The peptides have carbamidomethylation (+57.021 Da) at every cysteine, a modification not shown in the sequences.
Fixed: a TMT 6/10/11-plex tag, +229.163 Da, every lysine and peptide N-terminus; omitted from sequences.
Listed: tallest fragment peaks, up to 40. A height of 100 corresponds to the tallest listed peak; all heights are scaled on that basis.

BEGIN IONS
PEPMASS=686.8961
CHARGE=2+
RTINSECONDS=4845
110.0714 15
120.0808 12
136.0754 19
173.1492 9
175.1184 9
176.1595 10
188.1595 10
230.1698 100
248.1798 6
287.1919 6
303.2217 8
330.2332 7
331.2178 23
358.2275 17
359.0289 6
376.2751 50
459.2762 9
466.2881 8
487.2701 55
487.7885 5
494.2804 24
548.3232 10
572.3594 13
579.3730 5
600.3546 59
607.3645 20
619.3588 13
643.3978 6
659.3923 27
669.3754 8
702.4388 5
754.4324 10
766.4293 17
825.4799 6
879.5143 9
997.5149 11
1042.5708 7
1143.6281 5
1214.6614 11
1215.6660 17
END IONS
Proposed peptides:
1. TYIFAGDK | 0.99
Chemical formula: C59[13C]8H103N11[15N]2O17
Calculated monoisotopic mass: 1371.7804 Da
Measured neutral mass: 1371.778 Da
Peak annotations:
mz,ion
230.1698,cleaved tag
376.2751,y(1)
494.2804,b(2)
331.2178,b(1)
607.3645,b(3)
136.0754,imm(Y)
766.4293,y(5)
619.3588,y(4)
120.0808,imm(F)
997.5149,b(7)
548.3232,y(3)
754.4324,b(4)
879.5143,y(6)
303.2217,a(1)
466.2881,a(2)
1042.5708,y(7)
579.3730,a(3)

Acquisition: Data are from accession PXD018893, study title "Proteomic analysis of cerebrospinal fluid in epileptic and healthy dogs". Derived from Canis lupus familiaris. Experimental condition: material: cerebrospinal fluid. Protein digestion was performed with trypsin. Mass spectrometer used: Q Exactive Plus.